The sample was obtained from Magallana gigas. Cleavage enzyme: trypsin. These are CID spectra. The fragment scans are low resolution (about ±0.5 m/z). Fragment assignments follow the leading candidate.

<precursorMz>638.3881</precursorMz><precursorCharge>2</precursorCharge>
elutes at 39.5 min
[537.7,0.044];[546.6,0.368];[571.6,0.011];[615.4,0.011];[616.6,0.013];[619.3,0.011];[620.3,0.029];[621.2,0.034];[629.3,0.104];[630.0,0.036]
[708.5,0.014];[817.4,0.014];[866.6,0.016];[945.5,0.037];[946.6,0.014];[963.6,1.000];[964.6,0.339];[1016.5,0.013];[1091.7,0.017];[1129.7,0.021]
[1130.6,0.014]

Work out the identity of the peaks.
963.6 [y9] | 546.6 [y10²⁺ +K] | 1016.5 [b10] | 1129.7 [b11 +L] | 629.3 [prec-H2O²⁺] | 964.6 [y9 iso1] | 1130.6 [b11 iso1]

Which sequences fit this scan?
  ALKPGTYTIALK 99%

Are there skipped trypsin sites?
No.

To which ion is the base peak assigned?
You are looking at y9 at m/z 963.6, which corresponds to the last 9 residues (PGTYTIALK), charge 1+.

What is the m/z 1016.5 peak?
The identity of the m/z 1016.5 peak is b10: the first 10 residues (ALKPGTYTIA), charge 1+.